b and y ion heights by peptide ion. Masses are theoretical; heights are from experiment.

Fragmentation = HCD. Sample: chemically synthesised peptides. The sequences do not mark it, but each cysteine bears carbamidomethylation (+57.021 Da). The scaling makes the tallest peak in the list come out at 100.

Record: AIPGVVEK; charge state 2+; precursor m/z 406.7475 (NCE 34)
147.113; I=27 (y1)
185.128; I=19 (b2)
276.155; I=26 (y2)
314.687; I=100 (y6^2+)
339.203; I=1 (b4)
375.224; I=36 (y3)
474.292; I=14 (y4)
531.314; I=68 (y5)
628.366; I=87 (y6)

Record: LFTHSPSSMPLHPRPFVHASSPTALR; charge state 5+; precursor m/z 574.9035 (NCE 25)
175.119; I=6 (y1)
261.160; I=11 (b2)
279.174; I=16 (y5^2+)
293.653; I=3 (b5^2+)
322.690; I=3 (y6^2+)
359.240; I=4 (y3)
385.695; I=3 (b7^2+)
460.288; I=4 (y4)
470.254; I=6 (y9^2+)
499.266; I=4 (b4)
512.620; I=3 (y14^3+)
530.273; I=2 (b14^3+)
557.341; I=15 (y5)
558.306; I=11 (y15^3+)
586.298; I=8 (b5)
593.322; I=2 (y11^2+)
596.001; I=5 (y16^3+)
628.352; I=100 (y17^3+)
644.373; I=8 (y6)
672.032; I=6 (y18^3+)
683.351; I=4 (b6)
690.356; I=54 (b18^3+)
701.042; I=11 (y19^3+)
730.053; I=7 (y20^3+)
731.405; I=12 (y7)
762.404; I=22 (y21^3+)
768.426; I=12 (y14^2+)
770.383; I=4 (b7)
791.415; I=9 (y22^3+)
802.442; I=7 (y8)
836.955; I=4 (y15^2+)
857.415; I=11 (b8)

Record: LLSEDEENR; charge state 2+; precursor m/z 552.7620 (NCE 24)
175.119; I=3 (y1)
227.175; I=61 (b2)
289.162; I=3 (y2)
314.207; I=7 (b3)
418.204; I=4 (y3)
439.678; I=12 (y7^2+)
443.250; I=3 (b4)
496.220; I=10 (y8^2+)
547.247; I=8 (y4)
558.277; I=2 (b5)
662.274; I=12 (y5)
687.320; I=2 (b6)
791.317; I=8 (y6)
878.349; I=100 (y7)
991.433; I=7 (y8)

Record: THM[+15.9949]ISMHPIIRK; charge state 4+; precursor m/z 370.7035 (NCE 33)
147.113; I=32 (y1)
239.114; I=40 (b2)
293.636; I=4 (b5^2+)
303.214; I=11 (y2)
313.721; I=31 (y5^2+)
382.250; I=19 (y6^2+)
386.149; I=15 (b3)
416.298; I=33 (y3)
445.234; I=4 (b11^3+)
447.771; I=4 (y7^2+)
491.287; I=11 (y8^2+)
529.382; I=24 (y4)
626.435; I=100 (y5)
763.494; I=6 (y6)

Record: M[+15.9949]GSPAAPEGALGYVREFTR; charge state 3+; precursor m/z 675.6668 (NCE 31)
175.119; I=2 (y1)
205.064; I=38 (b2)
292.096; I=13 (b3)
389.149; I=1 (b4)
423.235; I=1 (y3)
460.186; I=1 (b5)
531.223; I=2 (b6)
552.278; I=1 (y4)
606.330; I=1 (y10^2+)
634.841; I=6 (y11^2+)
699.362; I=2 (y12^2+)
747.889; I=44 (y13^2+)
783.407; I=22 (y14^2+)
818.926; I=9 (y15^2+)
867.452; I=100 (y16^2+)
910.968; I=5 (y17^2+)
939.479; I=4 (y18^2+)
1027.532; I=1 (y8)

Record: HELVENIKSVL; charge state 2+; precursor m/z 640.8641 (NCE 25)
132.102; I=10 (y1)
231.170; I=7 (y2)
267.109; I=64 (b2)
318.202; I=6 (y3)
380.193; I=19 (b3)
446.297; I=24 (y4)
479.261; I=21 (b4)
482.267; I=6 (b8^2+)
525.783; I=67 (b9^2+)
559.381; I=5 (y5)
575.317; I=100 (b10^2+)
608.304; I=15 (b5)
673.424; I=7 (y6)
722.347; I=26 (b6)
802.467; I=15 (y7)
835.431; I=82 (b7)
901.535; I=19 (y8)
963.526; I=24 (b8)
1014.619; I=43 (y9)
1050.558; I=4 (b9)
1143.662; I=20 (y10)

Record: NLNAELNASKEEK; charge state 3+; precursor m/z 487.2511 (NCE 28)
147.113; I=8 (y1)
228.134; I=27 (b2)
276.155; I=12 (y2)
310.666; I=1 (y5^2+)
342.177; I=4 (b3)
346.185; I=2 (y6^2+)
403.206; I=6 (y7^2+)
405.198; I=4 (y3)
413.214; I=2 (b4)
459.748; I=19 (y8^2+)
524.269; I=15 (y9^2+)
533.293; I=3 (y4)
542.257; I=4 (b5)
559.788; I=38 (y10^2+)
616.810; I=100 (y11^2+)
620.325; I=11 (y5)
673.352; I=10 (y12^2+)
691.362; I=10 (y6)
805.405; I=21 (y7)
918.489; I=19 (y8)
1047.532; I=9 (y9)

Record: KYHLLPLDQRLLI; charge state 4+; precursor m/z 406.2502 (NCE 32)
132.102; I=100 (y1)
215.116; I=3 (b3^2+)
245.186; I=13 (y2)
271.658; I=18 (b4^2+)
292.166; I=8 (b2)
328.200; I=70 (b5^2+)
376.726; I=44 (b6^2+)
422.244; I=11 (b10^3+)
429.224; I=57 (b3)
433.268; I=9 (b7^2+)
459.938; I=2 (b11^3+)
490.782; I=2 (b8^2+)
542.309; I=92 (b4)
632.862; I=39 (b10^2+)
642.430; I=11 (y5)
655.393; I=56 (b5)
689.404; I=10 (b11^2+)
757.457; I=4 (y6)
980.556; I=3 (b8)

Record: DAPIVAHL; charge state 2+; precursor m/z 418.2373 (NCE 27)
132.102; I=1 (y1)
187.071; I=7 (b2)
269.161; I=9 (y2)
284.124; I=1 (b3)
325.205; I=100 (y6^2+)
340.198; I=6 (y3)
360.724; I=1 (y7^2+)
397.208; I=1 (b4)
439.266; I=21 (y4)
496.277; I=1 (b5)
552.350; I=14 (y5)
649.403; I=21 (y6)

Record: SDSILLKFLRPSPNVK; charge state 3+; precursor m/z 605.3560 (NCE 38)
147.113; I=46 (y1)
203.066; I=100 (b2)
246.181; I=21 (y2)
290.098; I=94 (b3)
360.224; I=3 (y3)
399.235; I=2 (y7^2+)
403.182; I=18 (b4)
455.777; I=3 (y8^2+)
457.277; I=19 (y4)
516.266; I=7 (b5)
529.311; I=22 (y9^2+)
544.309; I=3 (y5)
587.353; I=2 (b10^2+)
593.359; I=61 (y10^2+)
629.350; I=1 (b6)
635.880; I=1 (b11^2+)
641.362; I=20 (y6)
649.901; I=57 (y11^2+)
679.396; I=6 (b12^2+)
706.443; I=57 (y12^2+)
757.445; I=1 (b7)
762.985; I=7 (y13^2+)
784.943; I=8 (b14^2+)
797.463; I=8 (y7)
806.501; I=10 (y14^2+)
864.014; I=3 (y15^2+)
904.514; I=1 (b8)
910.547; I=14 (y8)
1057.615; I=38 (y9)
1173.699; I=1 (b10)
1185.710; I=21 (y10)
1298.794; I=7 (y11)
1411.878; I=3 (y12)

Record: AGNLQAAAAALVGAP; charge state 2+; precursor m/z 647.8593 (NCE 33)
116.071; I=100 (y1)
187.108; I=14 (y2)
243.109; I=16 (b3)
697.363; I=8 (b8)
768.400; I=19 (b9)
839.437; I=58 (b10)
952.521; I=37 (b11)